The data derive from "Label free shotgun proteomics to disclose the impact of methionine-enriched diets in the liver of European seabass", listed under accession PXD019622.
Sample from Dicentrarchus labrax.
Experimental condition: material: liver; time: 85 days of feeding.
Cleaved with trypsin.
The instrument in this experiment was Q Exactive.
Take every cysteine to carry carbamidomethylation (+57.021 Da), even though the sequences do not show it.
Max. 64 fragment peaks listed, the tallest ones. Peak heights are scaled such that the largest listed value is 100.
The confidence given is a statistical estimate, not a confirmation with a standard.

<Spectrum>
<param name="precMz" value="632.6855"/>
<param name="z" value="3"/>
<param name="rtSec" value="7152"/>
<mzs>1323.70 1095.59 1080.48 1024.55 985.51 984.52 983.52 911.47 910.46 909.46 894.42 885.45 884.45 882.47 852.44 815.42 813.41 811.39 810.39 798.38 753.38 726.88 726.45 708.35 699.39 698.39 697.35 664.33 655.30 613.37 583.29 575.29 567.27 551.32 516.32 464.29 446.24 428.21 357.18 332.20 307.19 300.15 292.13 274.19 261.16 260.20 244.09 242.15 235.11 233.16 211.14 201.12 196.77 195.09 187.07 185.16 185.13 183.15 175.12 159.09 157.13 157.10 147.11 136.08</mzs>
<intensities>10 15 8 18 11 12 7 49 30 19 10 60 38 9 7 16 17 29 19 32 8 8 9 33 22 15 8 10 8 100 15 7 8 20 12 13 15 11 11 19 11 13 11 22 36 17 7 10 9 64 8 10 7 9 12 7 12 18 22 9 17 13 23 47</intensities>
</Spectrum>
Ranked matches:
* FLALQDLALLSQHSPSR	99%
Modifications: none
Precursor mass error: +4.3 ppm
Bonds covered: 10 of 16
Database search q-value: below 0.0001
Measured neutral mass: 1895.035 Da
Order not shown by the fragments: F1-L2, L4-Q5, D6-L7, S11-Q12, S14-S16
What each peak is: 175.12 (y(1)); 446.24 (y(4)); 583.29 (y(5)); 798.38 (y(7)); 911.47 (y(8)); 1024.55 (y(9)); 1095.59 (y(10)); 1323.70 (y(12)); 261.16 (b(2)); 332.20 (b(3)); 233.16 (a(2)); 300.15 (internal DLA); 357.18 (internal LQD); 428.21 (internal ALQD)